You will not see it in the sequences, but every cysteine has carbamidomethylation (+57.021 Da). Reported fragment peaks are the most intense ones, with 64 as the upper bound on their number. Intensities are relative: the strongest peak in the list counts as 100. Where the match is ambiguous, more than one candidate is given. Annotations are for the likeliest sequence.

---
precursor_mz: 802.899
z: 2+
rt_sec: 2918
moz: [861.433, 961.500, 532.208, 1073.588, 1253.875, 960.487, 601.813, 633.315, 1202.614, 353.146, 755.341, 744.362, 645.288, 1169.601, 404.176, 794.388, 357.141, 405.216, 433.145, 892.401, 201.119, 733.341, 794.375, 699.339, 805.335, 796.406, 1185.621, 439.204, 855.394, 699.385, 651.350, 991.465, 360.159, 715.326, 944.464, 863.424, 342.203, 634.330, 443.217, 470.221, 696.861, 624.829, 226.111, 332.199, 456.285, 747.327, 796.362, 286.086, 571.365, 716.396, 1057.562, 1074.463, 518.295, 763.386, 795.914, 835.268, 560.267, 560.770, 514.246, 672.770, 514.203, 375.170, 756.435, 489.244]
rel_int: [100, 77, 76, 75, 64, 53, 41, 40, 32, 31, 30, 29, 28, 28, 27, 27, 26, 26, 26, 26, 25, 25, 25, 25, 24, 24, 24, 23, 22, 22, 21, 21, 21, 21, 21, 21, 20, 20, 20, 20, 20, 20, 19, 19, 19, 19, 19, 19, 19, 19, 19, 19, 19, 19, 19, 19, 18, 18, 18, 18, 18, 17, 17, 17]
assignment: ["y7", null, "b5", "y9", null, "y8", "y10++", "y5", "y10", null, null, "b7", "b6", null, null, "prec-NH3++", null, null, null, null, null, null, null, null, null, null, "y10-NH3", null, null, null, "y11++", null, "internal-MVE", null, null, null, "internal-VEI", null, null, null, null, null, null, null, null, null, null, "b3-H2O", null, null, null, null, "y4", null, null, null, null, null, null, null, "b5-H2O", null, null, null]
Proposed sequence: GDMVEIVDIDKQDK - 99%
Mods: none
Chemical formula: C67H113N17O26S
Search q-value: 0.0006

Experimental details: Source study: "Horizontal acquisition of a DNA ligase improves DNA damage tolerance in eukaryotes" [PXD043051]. The material is from Adineta vaga. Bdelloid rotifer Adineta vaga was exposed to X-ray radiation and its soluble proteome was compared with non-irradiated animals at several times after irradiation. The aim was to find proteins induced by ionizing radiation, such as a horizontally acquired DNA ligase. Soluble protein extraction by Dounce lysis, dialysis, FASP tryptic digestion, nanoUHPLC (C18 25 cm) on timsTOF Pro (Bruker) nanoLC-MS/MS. The sample: material: whole animal soluble protein extract. Cleaved with trypsin. Acquired on timsTOF Pro.